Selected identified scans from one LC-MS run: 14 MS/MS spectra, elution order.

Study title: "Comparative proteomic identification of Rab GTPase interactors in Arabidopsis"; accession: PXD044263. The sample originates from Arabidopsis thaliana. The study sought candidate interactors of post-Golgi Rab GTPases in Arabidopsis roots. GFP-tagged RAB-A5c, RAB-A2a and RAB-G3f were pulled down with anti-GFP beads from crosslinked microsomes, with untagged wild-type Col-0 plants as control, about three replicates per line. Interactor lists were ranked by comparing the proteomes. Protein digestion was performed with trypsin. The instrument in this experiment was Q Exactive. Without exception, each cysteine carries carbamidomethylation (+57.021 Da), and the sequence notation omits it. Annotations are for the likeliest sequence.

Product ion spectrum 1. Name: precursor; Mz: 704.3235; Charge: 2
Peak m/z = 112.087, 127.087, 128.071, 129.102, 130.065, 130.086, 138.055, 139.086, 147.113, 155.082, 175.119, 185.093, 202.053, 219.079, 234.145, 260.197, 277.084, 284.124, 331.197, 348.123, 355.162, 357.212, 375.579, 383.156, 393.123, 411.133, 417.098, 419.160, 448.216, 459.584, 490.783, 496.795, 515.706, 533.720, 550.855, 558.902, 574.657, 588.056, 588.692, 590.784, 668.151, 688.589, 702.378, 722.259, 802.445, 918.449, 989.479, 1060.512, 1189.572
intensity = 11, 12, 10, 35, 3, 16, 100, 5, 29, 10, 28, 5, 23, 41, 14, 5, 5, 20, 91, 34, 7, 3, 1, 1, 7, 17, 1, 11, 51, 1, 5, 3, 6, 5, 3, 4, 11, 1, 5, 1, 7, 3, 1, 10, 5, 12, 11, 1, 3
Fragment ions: 147.113 -> y1 +K | 234.145 -> y2 +S | 331.197 -> y3 +P | 702.378 -> y7 | 918.449 -> y9 +SE | 989.479 -> y10 +A | 1060.512 -> y11 +A | 1189.572 -> y12 +E | 219.079 -> b2 +AM(ox) | 348.123 -> b3 +E | 419.160 -> b4 +A | 129.102 -> y1-H2O | 130.086 -> y1-NH3 | 155.082 -> b2-CH4SO | 284.124 -> b3-CH4SO | 355.162 -> b4-CH4SO
Suggested sequence: AM(ox)EAASESANVPSK
Confidence in the match: very high, 99%

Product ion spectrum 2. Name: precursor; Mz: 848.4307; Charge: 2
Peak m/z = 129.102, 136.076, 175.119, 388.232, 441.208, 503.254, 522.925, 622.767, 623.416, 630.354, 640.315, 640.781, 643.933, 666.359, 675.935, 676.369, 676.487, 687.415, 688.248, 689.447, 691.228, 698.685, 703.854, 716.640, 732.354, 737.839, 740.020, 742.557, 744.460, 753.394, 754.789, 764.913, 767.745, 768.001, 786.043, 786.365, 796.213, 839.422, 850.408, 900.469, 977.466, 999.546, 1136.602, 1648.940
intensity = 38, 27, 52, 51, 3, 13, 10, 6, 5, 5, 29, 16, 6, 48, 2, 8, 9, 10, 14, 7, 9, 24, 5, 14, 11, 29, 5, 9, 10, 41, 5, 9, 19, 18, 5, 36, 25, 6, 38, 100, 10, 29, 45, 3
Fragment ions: 175.119 -> y1 +R | 388.232 -> y3 +VN | 503.254 -> y4 +D | 640.315 -> y5 +H | 753.394 -> y6 +L | 900.469 -> y7 +F | 999.546 -> y8 +V | 1136.602 -> y9 +H | 441.208 -> b5-H2O | 839.422 -> precursor-H2O^2
Suggested sequence: KGDGTTHVFLHDVNR
Confidence in the match: very high, 99%

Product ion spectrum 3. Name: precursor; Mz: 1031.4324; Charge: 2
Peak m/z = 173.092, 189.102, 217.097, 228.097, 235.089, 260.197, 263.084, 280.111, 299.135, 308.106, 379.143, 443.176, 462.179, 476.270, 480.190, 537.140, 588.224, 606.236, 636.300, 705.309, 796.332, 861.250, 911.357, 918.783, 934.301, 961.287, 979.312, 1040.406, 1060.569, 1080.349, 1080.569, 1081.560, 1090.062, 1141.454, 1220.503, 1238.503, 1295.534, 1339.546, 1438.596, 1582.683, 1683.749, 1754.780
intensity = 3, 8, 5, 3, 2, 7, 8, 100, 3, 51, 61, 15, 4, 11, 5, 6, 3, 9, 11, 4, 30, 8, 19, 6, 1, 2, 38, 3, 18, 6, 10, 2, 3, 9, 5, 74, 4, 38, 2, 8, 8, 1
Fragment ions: 260.197 -> y2 +LK | 476.270 -> y4 +TD | 636.300 -> y5 +C | 796.332 -> y6 +C | 911.357 -> y7 +D | 1040.406 -> y8 +E | 1141.454 -> y9 +T | 1238.503 -> y10 +P | 1339.546 -> y11 +T | 1438.596 -> y12 +V | 1582.683 -> y14 +GS | 1754.780 -> y16 +AT | 308.106 -> b2 +CF | 379.143 -> b3 +A | 480.190 -> b4 +T | 1220.503 -> y10-H2O | 462.179 -> b4-H2O | 606.236 -> b6-H2O | 705.309 -> b7-H2O | 280.111 -> a2 | 173.092 -> internal AT | 443.176 -> internal PTED | 537.140 -> internal DCCT
Suggested sequence: CFATGSVTPTEDCCTDLK
Confidence in the match: very high, 99%

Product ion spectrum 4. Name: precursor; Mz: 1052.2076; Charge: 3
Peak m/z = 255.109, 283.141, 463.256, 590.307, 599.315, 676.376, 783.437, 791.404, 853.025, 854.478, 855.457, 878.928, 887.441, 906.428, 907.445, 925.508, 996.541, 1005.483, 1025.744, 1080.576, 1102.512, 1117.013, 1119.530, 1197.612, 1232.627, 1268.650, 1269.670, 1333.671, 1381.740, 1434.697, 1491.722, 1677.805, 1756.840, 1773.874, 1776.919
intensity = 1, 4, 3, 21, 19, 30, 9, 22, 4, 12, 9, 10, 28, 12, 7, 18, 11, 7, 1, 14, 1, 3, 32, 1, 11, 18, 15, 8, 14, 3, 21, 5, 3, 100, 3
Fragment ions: 676.376 -> y7 | 791.404 -> y8 +D | 906.428 -> y9 +D | 1005.483 -> y10 +V | 1119.530 -> y11 +N | 1232.627 -> y12 +I | 1333.671 -> y13 +T | 1434.697 -> y14 +T | 1491.722 -> y15 +G | 1773.874 -> y18 +PGQ | 887.441 -> y18^2 | 783.437 -> b8 | 854.478 -> b9 +A | 925.508 -> b10 +A | 463.256 -> b10^2 | 996.541 -> b11 +A | 1197.612 -> b13 +NS | 599.315 -> b13^2 | 1268.650 -> b14 +A | 1381.740 -> b15 +I | 1102.512 -> y11-NH3 | 1756.840 -> y18-NH3 | 878.928 -> y18-NH3^2 | 590.307 -> b13-H2O^2 | 283.141 -> internal PGQ
Suggested sequence: KALAAQEAAAANSAIPGQGTTINVDDTSGGAKR
Confidence in the match: very high, 99%

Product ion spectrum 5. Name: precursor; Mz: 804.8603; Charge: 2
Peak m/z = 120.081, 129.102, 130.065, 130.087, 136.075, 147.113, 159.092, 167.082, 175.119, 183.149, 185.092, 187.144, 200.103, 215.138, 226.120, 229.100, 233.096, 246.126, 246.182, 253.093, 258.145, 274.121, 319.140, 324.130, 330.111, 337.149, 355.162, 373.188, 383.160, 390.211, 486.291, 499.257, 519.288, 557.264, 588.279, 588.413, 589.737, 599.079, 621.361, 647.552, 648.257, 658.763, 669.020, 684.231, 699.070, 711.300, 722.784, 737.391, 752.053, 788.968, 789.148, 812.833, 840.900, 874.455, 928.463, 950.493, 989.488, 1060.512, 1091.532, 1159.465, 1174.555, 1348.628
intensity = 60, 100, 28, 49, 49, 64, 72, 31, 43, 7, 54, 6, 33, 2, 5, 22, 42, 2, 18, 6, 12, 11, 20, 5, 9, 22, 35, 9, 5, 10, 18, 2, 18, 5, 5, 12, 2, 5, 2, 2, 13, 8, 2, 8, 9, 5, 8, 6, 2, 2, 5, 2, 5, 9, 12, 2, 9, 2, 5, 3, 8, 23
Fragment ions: 147.113 -> y1 +K | 246.182 -> y2 +V | 519.288 -> y4 +SW | 737.391 -> y6 +AF | 874.455 -> y7 +H | 989.488 -> y8 +D | 1060.512 -> y9 +A | 1174.555 -> y10 +N | 1348.628 -> y12 +SS | 129.102 -> y1-H2O | 130.087 -> y1-NH3 | 330.111 -> b3-H2O | 1159.465 -> b11-H2O | 233.096 -> a2 | 324.130 -> internal ADH | 373.188 -> internal SWV | 120.081 -> F immonium | 159.092 -> W immonium
Suggested sequence: EMSSNADHAFSWVK
Confidence in the match: very high, 99%

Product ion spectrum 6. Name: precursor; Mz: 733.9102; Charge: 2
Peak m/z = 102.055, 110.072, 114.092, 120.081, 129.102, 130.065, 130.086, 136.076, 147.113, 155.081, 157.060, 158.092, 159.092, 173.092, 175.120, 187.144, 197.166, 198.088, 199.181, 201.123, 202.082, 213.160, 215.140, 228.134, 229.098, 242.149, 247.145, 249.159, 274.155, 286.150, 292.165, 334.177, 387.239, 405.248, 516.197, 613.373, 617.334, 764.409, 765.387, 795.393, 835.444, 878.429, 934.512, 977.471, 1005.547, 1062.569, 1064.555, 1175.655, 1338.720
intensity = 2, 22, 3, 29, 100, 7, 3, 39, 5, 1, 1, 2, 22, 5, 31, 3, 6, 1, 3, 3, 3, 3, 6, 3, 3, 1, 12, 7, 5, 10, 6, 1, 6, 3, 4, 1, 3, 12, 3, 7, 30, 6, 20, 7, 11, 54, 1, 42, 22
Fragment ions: 175.120 -> y1 +R | 617.334 -> y5 | 764.409 -> y6 +F | 835.444 -> y7 +A | 934.512 -> y8 +V | 1005.547 -> y9 +A | 1062.569 -> y10 +G | 1175.655 -> y11 +L | 1338.720 -> y12 +Y | 292.165 -> b2 +KY | 405.248 -> b3 +L | 158.092 -> y1-NH3 | 274.155 -> b2-H2O | 387.239 -> b3-H2O | 187.144 -> internal IT-CO | 215.140 -> internal IT | 228.134 -> internal NI | 242.149 -> internal LGA | 334.177 -> internal YLG | 120.081 -> F immonium | 136.076 -> Y immonium
Suggested sequence: KYLGAVAFNNITR
Confidence in the match: very high, 99%

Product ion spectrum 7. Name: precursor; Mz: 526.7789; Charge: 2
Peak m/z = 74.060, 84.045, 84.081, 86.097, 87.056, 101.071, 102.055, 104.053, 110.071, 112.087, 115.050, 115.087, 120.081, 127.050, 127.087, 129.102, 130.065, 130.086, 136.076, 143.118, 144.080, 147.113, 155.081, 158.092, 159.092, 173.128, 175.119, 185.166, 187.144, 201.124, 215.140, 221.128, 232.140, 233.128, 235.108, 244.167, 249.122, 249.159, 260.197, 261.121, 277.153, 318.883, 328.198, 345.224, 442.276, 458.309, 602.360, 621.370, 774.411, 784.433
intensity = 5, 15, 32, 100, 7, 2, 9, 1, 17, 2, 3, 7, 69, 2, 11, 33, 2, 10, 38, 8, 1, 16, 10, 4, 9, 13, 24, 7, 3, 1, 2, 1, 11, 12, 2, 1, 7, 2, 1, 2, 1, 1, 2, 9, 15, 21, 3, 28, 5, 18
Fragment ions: 175.119 -> y1 +R | 232.140 -> y2 +G | 345.224 -> y3 +I | 458.309 -> y4 +L | 621.370 -> y5 +Y | 784.433 -> y6 +Y | 115.050 -> b2 +GG | 158.092 -> y1-NH3 | 328.198 -> y3-NH3 | 87.056 -> a2 | 127.087 -> internal GP-CO | 155.081 -> internal GP | 233.128 -> internal PY-CO | 249.159 -> internal YL-CO | 261.121 -> internal PY | 277.153 -> internal YL | 86.097 -> L/I immonium | 112.087 -> R-NH3 immonium | 136.076 -> Y immonium
Suggested sequence: GGGPYYLIGR
Confidence in the match: very high, 99%

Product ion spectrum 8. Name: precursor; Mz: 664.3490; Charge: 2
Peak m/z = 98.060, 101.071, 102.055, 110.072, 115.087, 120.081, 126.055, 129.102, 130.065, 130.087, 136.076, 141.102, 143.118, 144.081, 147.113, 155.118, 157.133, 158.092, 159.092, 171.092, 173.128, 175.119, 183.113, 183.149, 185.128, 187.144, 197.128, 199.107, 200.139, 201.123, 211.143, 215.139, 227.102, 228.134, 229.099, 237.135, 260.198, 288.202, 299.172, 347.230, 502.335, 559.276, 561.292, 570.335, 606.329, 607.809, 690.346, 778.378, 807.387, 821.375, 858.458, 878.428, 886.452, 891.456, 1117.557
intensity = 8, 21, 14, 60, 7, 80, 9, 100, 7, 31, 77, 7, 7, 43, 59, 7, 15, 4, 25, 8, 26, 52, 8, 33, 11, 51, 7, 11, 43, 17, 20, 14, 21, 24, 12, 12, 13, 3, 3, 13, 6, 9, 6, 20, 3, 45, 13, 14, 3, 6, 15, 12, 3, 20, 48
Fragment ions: 147.113 -> y1 +K | 260.198 -> y2 +L | 347.230 -> y3 +S | 606.329 -> y5 +CV | 778.378 -> y7 +GD | 891.456 -> y8 +L | 1117.557 -> y10 +PE | 559.276 -> y10^2 | 607.809 -> y11^2 +P | 211.143 -> b2 +IP | 129.102 -> y1-H2O | 130.087 -> y1-NH3 | 183.149 -> a2 | 102.055 -> E immonium
Suggested sequence: IPPELGDCVSLK
Confidence in the match: very high, 99%

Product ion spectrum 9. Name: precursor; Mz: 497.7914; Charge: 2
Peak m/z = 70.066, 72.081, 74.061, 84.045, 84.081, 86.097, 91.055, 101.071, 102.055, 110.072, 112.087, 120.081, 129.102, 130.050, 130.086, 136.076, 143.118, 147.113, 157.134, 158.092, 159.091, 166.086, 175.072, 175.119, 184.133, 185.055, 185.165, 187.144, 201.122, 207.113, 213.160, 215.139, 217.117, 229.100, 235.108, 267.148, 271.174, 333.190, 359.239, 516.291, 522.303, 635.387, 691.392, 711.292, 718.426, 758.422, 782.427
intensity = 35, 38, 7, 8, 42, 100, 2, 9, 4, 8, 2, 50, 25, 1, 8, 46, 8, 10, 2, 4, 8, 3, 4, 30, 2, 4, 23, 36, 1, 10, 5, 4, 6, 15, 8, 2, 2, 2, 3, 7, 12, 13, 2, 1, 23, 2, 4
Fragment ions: 175.119 -> y1 +R | 359.239 -> y3 +AL | 522.303 -> y4 +Y | 635.387 -> y5 +L | 782.427 -> y6 +M(ox) | 213.160 -> b2 +LV | 158.092 -> y1-NH3 | 271.174 -> y2-NH3 | 718.426 -> y6-CH4SO | 185.165 -> a2 | 207.113 -> internal YA-CO | 235.108 -> internal YA | 72.081 -> V immonium | 86.097 -> L/I immonium | 112.087 -> R-NH3 immonium | 136.076 -> Y immonium
Suggested sequence: LVM(ox)LYALR
Confidence in the match: very high, 99%

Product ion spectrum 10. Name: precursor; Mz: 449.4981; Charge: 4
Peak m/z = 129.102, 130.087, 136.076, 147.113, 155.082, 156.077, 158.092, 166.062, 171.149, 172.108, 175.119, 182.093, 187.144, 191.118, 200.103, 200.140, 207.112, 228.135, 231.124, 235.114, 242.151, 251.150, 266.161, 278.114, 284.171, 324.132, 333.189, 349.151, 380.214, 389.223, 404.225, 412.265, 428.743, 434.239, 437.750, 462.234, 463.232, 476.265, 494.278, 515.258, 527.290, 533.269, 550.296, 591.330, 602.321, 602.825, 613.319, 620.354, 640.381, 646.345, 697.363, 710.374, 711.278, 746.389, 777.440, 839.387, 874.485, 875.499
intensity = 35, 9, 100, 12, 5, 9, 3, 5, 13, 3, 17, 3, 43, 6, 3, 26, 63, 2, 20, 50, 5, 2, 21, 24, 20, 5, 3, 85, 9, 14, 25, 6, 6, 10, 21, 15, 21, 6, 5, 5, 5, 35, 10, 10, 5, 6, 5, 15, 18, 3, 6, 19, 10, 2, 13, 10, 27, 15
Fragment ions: 147.113 -> y1 +K | 284.171 -> y2 +H | 412.265 -> y3 +K | 527.290 -> y4 +D | 640.381 -> y5 +L | 777.440 -> y6 +H | 389.223 -> y6^2 | 874.485 -> y7 +P | 437.750 -> y7^2 | 349.151 -> b3 +AYN | 462.234 -> b4 +I | 550.296 -> b14^3 | 129.102 -> y1-H2O | 130.087 -> y1-NH3 | 266.161 -> y2-H2O | 380.214 -> y6-H2O^2 | 428.743 -> y7-H2O^2 | 602.321 -> y10-NH3^2 | 207.112 -> a2 | 434.239 -> a4 | 172.108 -> internal QA-CO | 200.103 -> internal QA | 200.140 -> internal NI-CO | 228.135 -> internal NI | 242.151 -> internal LQ | 251.150 -> internal HL | 278.114 -> internal YN | 463.232 -> internal PHLD | 136.076 -> Y immonium | 602.825 -> y10-NH3^2+i
Suggested sequence: AYNILQAFPHLDKHK
Confidence in the match: very high, 99%
Probable second peptide in the scan: EHGLLFLEASAR/3 at m/z 448.24, with 175.119 -> y1 | 324.132 -> b3 | 333.189 -> y3 | 404.225 -> y4 | 533.269 -> y5 | 697.363 -> b6

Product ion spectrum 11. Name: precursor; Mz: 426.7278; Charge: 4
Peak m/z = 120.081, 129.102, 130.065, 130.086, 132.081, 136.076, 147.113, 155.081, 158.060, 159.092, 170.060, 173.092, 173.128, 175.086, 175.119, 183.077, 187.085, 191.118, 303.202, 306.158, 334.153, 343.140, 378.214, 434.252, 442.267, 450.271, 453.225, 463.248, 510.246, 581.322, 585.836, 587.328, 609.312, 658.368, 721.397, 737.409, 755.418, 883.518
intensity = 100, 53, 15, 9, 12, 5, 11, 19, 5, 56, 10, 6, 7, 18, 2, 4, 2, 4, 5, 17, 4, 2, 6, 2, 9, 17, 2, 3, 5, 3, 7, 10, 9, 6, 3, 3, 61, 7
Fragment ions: 147.113 -> y1 +K | 303.202 -> y3 +GV | 450.271 -> y4 +F | 587.328 -> y5 +H | 658.368 -> y6 +A | 755.418 -> y7 +P | 378.214 -> y7^2 | 883.518 -> y8 +K | 442.267 -> y8^2 | 585.836 -> y11^2 +SSI | 129.102 -> y1-H2O | 130.086 -> y1-NH3 | 183.077 -> b2-H2O | 173.092 -> a2 | 306.158 -> internal PAH | 334.153 -> internal FW | 434.252 -> internal KPAH | 453.225 -> internal PAHF | 510.246 -> internal PAHFG | 609.312 -> internal PAHFGV | 120.081 -> F immonium | 159.092 -> W immonium
Suggested sequence: EAFWSSIKPAHFGVK
Confidence in the match: very high, 99%

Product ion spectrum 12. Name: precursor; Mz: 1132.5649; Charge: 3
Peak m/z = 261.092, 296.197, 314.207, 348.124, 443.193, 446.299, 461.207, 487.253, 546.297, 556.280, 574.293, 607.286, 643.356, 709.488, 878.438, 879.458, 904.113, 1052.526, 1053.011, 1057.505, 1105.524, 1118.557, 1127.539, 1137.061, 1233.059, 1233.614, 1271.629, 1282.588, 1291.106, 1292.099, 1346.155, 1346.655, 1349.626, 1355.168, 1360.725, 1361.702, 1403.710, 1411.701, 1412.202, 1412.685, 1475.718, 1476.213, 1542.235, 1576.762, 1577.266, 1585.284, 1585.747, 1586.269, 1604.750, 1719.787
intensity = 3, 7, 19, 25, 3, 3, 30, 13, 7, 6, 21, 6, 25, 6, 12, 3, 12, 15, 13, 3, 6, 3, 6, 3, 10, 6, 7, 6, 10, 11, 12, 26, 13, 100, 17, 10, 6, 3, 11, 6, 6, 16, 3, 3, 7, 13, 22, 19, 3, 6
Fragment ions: 446.299 -> y4 | 1360.725 -> y12 | 1475.718 -> y13 +D | 1604.750 -> y14 +E | 1719.787 -> y15 +D | 1355.168 -> y24^2 | 1411.701 -> y25^2 +I | 1476.213 -> y26^2 +E | 1585.284 -> y28^2 +SM | 314.207 -> b3 +LLS | 574.293 -> b5 +ME | 546.297 -> b10^2 | 1346.155 -> y24-H2O^2 | 1346.655 -> y24-NH3^2 | 1576.762 -> y28-NH3^2 | 296.197 -> b3-H2O | 556.280 -> b5-H2O | 261.092 -> internal ME | 348.124 -> internal SME | 461.207 -> internal LSME | 607.286 -> internal PAHVSD | 1577.266 -> y28-NH3^2+i
Suggested sequence: LLSMEIPAHVSDNLRDEDIERESNADSLVK
Confidence in the match: high, 90%

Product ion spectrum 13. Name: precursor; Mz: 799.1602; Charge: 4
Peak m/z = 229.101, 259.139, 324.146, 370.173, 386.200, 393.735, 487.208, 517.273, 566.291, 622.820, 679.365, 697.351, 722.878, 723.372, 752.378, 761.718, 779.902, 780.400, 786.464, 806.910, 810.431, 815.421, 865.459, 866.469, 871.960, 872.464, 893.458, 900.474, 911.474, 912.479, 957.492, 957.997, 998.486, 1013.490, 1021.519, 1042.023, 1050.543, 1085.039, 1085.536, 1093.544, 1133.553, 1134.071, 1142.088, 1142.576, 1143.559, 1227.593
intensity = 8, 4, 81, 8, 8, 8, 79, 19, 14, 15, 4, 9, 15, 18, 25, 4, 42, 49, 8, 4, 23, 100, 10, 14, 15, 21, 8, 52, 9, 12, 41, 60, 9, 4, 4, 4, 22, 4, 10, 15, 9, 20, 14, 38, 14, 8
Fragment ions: 517.273 -> y5 | 259.139 -> y5^2 | 786.464 -> y7 +RL | 393.735 -> y7^2 | 622.820 -> y12^2 | 679.365 -> y13^2 +L | 722.878 -> y14^2 +S | 779.902 -> y15^2 +N | 815.421 -> y16^2 +A | 871.960 -> y17^2 +L | 900.474 -> y18^2 +G | 957.492 -> y19^2 +N | 1021.519 -> y20^2 +Q | 1093.544 -> y22^2 +SG | 1142.088 -> y23^2 +P | 761.718 -> y23^3 | 324.146 -> b2 +WH | 487.208 -> b3 +Y | 697.351 -> b5 +PL | 810.431 -> b6 +I | 911.474 -> b7 +T | 1227.593 -> y12-NH3 | 806.910 -> y16-NH3^2 | 1085.039 -> y22-NH3^2 | 1133.553 -> y23-NH3^2 | 893.458 -> b7-H2O | 370.173 -> internal PSGQ | 780.400 -> y15^2+i | 872.464 -> y17^2+i | 957.997 -> y19^2+i | 1085.536 -> y22-NH3^2+i
Suggested sequence: WHYPLITPSGQNGLANSLANSADRLPSGTR
Confidence in the match: very high, 99%

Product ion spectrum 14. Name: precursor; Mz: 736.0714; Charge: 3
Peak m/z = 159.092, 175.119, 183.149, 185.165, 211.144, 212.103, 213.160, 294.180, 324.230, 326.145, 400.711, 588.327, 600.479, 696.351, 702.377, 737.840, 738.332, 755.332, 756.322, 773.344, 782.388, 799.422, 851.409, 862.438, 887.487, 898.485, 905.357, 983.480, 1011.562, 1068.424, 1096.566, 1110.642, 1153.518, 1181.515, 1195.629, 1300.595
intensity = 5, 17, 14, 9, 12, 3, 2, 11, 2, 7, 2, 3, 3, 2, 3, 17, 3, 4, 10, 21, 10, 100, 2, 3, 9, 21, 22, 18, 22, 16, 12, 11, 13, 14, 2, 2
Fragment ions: 175.119 -> y1 +R | 588.327 -> y4 +NWL | 799.422 -> y6 +PN | 898.485 -> y7 +V | 1110.642 -> y9 +VL | 773.344 -> b8 | 983.480 -> b10 +PL | 1096.566 -> b11 +L | 1195.629 -> b12 +V | 782.388 -> y6-NH3 | 755.332 -> b8-H2O | 756.322 -> b8-NH3 | 183.149 -> internal PL-CO | 185.165 -> internal LV-CO | 211.144 -> internal PL | 212.103 -> internal PN | 213.160 -> internal LV | 324.230 -> internal PLL | 326.145 -> internal PNN | 159.092 -> W immonium
Suggested sequence: SGSQVENAPLLVLVPNNWLR
Confidence in the match: high, 90%